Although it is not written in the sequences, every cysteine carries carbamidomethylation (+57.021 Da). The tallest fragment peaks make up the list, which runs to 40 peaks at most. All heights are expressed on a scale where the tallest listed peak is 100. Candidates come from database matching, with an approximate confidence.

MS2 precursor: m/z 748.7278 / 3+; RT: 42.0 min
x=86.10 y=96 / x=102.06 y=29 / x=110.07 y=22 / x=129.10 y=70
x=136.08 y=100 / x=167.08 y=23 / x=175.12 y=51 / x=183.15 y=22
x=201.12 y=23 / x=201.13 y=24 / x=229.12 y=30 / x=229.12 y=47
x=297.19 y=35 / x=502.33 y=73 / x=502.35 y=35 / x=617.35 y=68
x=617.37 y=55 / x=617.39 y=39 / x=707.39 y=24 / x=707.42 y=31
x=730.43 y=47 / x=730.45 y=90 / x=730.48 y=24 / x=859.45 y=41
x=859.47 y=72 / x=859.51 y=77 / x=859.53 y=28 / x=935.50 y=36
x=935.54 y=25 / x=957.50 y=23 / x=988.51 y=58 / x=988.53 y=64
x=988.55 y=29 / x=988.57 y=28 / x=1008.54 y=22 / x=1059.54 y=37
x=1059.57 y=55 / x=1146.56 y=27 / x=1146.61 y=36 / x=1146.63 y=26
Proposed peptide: LDPAKPIAEYSAEELDTLLR 0.90
Error: -3.1 ppm
Matched intensity: 41%
Cleavages seen: 8 of 19
From protein: UvrABC system protein A (Q8GMI3)
Organism: Streptomyces globisporus
Measured neutral mass: 2243.162 Da
Residues the ladder does not order: L1-D2, P3-Y10, T17-R20
Peak labels: 86.10 [immonium L/I]; 136.08 [immonium Y]; 201.12 [a2]; 229.12 [b2]; 502.33 [y4]; 617.37 [y5]; 730.45 [y6]; 859.51 [y7]; 988.53 [y8]; 1008.54 [y18^2]; 1059.57 [y9]; 1146.61 [y10]

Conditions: The sample material stems from Streptomyces globisporus. Mycelium sonicated in ammonium bicarbonate, TCA/acetone precipitation, DTT reduction, iodoacetamide alkylation, trypsin/LysC digestion; microflow C18 LC (90 min gradient) on a TripleTOF 5600, positive ESI, data-dependent acquisition. Sample conditions: material: mycelium; setting: rhizosphere isolate of wild medicinal plants; medium: ISP-4 broth; time: 3 days growth; extract: intracellular proteins, tryptic digest. Enzymatic digestion was performed using trypsin. Which instrument? TripleTOF 5600.